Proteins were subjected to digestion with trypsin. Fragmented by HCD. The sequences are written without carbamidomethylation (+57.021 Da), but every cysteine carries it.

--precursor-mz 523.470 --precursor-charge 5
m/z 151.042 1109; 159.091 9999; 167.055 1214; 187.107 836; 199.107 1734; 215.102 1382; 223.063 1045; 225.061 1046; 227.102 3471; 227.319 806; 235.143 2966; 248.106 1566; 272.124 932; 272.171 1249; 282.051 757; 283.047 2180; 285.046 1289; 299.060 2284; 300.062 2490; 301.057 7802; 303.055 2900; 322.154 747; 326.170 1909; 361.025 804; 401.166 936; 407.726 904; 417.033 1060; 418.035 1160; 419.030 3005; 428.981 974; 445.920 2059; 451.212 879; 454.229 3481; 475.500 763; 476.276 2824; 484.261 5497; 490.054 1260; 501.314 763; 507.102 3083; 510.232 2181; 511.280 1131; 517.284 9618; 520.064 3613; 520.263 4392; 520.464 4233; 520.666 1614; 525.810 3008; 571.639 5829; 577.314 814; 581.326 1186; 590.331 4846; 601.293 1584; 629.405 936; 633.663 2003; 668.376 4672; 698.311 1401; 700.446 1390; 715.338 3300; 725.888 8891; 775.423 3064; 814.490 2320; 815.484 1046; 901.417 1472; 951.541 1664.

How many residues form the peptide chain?
Peptide length = 22 residues.

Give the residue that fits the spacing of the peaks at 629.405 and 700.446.
The difference is 71.041, which corresponds to alanine (A), residue mass 71.037.

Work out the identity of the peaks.
y2 = 272.171 | y4 = 501.314 | y5 = 629.405 | y6 = 700.446 | y7 = 814.490 | y8 = 951.541 | y8^2+ = 476.276 | y9^2+ = 525.810 | y10^2+ = 590.331 | y12^2+ = 668.376 | y12^3+ = 445.920 | y13^2+ = 725.888 | y13^3+ = 484.261 | y14^2+ = 775.423 | y14^3+ = 517.284 | y15^3+ = 571.639 | y16^3+ = 633.663 | b2 = 227.102 | b3 = 326.170 | b4 = 454.229 | b5 = 601.293 | b6 = 715.338 | b7 = 901.417 | y10-H2O^2+ = 581.326 | b6-NH3 = 698.311 | a2 = 199.107 | precursor-NH3^5+ = 520.064 | internal VD-CO = 187.107 | internal VD = 215.102 | internal VDG = 272.124 | internal DGVE = 401.166 | imm W = 159.091 | precursor-NH3^5+ isotope = 520.263 | precursor-NH3^5+ 2nd isotope = 520.464 | precursor-NH3^5+ 3rd isotope = 520.666

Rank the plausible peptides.
- PEVQFNWYVDGVEVHNAKTKPR, confident

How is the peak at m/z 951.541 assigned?
m/z 951.541, ion y8, the last 8 residues (HNAKTKPR), charge 1+.

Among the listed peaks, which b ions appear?
b2, b3, b4, b5, b6 and b7.